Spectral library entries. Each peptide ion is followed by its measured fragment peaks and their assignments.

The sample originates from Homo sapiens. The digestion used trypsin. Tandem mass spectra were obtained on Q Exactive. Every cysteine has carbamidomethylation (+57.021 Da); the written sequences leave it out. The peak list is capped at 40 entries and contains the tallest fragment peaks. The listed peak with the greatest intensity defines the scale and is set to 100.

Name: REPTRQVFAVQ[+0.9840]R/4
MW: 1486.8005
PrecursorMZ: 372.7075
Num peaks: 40
130.086 10
136.076 9
143.118 29 AV-CO internal
147.065 13
147.113 19
158.092 15 y1-NH3
159.113 10
171.113 7 AV internal
175.119 77 y1
185.165 7
201.123 12 VQ[+0.9840]-CO internal
213.904 35
229.118 10 VQ[+0.9840] internal
269.124 12 b2-NH3
274.496 10
285.009 34
286.009 52
286.150 19 b2
287.006 29
288.203 17
304.161 44 y2
320.679 42 b5(2+)
355.069 40
356.070 81
357.066 57
370.711 28
384.708 91 b6(2+)
403.229 70 y3
420.244 100
434.243 86 b7(2+)
474.266 84 y4
493.779 49
507.776 44 b8(2+)
516.315 3
529.298 23
543.296 17 b9(2+)
558.396 7
588.347 8
596.815 3
621.333 3 y5
Probability: 99%

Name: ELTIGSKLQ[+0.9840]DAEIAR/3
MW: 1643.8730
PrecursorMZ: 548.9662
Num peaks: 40
136.076 66
143.118 20
147.113 24
157.133 17
169.133 13
173.128 15
175.119 57 y1
183.149 26
187.144 65
197.128 41
201.123 26
211.144 15
215.139 100 a2
215.625 15
225.123 20 b2-H2O
243.134 20 b2
247.092 35
255.145 15
275.087 59
326.170 23 b3-H2O
355.220 18
359.239 21 y3
368.228 16
386.238 19 IGSK internal
393.249 19
428.260 19
488.281 18 y4
499.297 27
522.786 17 y9(2+)
559.318 48 y5
594.813 50 y11(2+)
612.381 14
651.355 17 y12(2+)
674.346 41 y6
701.878 22 y13(2+)
709.434 97
749.401 14
803.387 81 y7
916.471 80 y8
1188.621 19 y11
Probability: 99%